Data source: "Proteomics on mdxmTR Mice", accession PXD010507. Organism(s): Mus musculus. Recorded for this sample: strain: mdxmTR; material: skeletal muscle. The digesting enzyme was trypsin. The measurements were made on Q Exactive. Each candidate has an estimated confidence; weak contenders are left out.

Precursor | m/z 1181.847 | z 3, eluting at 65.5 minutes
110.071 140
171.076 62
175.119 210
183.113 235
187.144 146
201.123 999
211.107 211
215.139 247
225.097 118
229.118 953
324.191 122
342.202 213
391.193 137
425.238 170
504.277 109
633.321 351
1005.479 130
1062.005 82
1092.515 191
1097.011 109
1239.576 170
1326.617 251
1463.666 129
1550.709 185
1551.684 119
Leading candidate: EVITSDDGSDC[Carbamidomethyl]GDATELDISHSFSGSLDELSER (prob. 90%)
Elemental formula: C143H223N39O64S
Calculated mass: 3542.5115 Da
Bonds covered: 13 of 32
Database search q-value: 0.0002
Residues the ladder does not order: E1-V2, T4-D13, A14-I19, G25-D28, S31-E32
Marked peaks:
| m/z | ion |
|---|---|
| 175.12 | y(1) |
| 391.19 | y(3) |
| 504.28 | y(4) |
| 633.32 | y(5) |
| 1005.48 | y(9) |
| 1092.52 | y(10) |
| 1239.58 | y(11) |
| 1326.62 | y(12) |
| 1463.67 | y(13) |
| 1550.71 | y(14) |
| 1097.01 | y(20)^2 |
| 229.12 | b(2) |
| 342.20 | b(3) |
| 211.11 | b(2)-H2O |
| 324.19 | b(3)-H2O |
| 425.24 | b(4)-H2O |
| 201.12 | a(2) |
| 187.14 | int IT-CO |
| 215.14 | int IT |
| 225.10 | int SH |
| 110.07 | immonium H |